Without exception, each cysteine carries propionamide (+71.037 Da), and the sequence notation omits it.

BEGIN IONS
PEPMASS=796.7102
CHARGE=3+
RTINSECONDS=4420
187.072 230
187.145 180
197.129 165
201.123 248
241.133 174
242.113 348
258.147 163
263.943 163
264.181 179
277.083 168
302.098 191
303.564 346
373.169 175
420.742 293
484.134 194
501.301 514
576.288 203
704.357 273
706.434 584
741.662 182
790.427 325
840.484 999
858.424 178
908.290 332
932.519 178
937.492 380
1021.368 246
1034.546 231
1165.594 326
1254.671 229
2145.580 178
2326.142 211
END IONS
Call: M[+15.9949]GDEGGESELLGEDLPLEPSVAK (60%)
Measured neutral mass: 2387.109 Da
Fragment assignments:
840.484,y8
501.301,y5
908.290,b9
420.742,y8 2+
201.123,y2-NH3
1021.368,b10
1254.671,y12
302.098,internal GDE

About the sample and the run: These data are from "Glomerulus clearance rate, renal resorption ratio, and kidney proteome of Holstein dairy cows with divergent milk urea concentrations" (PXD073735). Sample species: Bos taurus. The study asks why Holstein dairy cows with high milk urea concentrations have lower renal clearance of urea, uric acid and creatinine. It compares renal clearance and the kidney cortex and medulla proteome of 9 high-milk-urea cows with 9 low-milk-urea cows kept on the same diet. Conditions of this sample: strain: German Holstein; material: kidney cortex and medulla; medium: total mixed ration, 15% crude protein. Protease used: trypsin. Source instrument: Q Exactive HF.